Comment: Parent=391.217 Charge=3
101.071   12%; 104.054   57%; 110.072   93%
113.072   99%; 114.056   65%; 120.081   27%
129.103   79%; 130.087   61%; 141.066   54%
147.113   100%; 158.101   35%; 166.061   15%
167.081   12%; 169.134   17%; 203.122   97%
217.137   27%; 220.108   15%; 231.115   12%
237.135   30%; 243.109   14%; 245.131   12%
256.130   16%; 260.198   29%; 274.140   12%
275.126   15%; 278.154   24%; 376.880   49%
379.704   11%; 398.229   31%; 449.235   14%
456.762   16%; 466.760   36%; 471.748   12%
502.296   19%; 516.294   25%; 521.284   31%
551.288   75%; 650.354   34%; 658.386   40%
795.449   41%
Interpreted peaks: 147.11 y1, 260.20 y2, 502.30 y4, 658.39 y6, 795.45 y7, 398.23 y7++, 466.76 y8++, 516.29 y9++, 141.07 b1, 129.10 y1-H2O, 130.09 y1-NH3, 113.07 a1, 237.14 internal-VH, 243.11 internal-NQ, 275.13 internal-HH, 101.07 immonium Q, 110.07 immonium H
Peptide: (carb)-PVHHGVNQLK - confident
Modified residues: carbamylation on the N-terminus | Elemental formula: C51H82N18O14 | Theoretical neutral mass: 1170.6258 Da | Intensity explained: 53% | Cleavages seen: 7 of 9 | Species: Homo sapiens | Order not fixed by the main ion series: G5-V6, N7-Q8

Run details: Sample: Homo sapiens. Conditions of this sample: material: cell line; strain: IGROV1CP. The proteins were cleaved with trypsin. Fragmentation technique: HCD.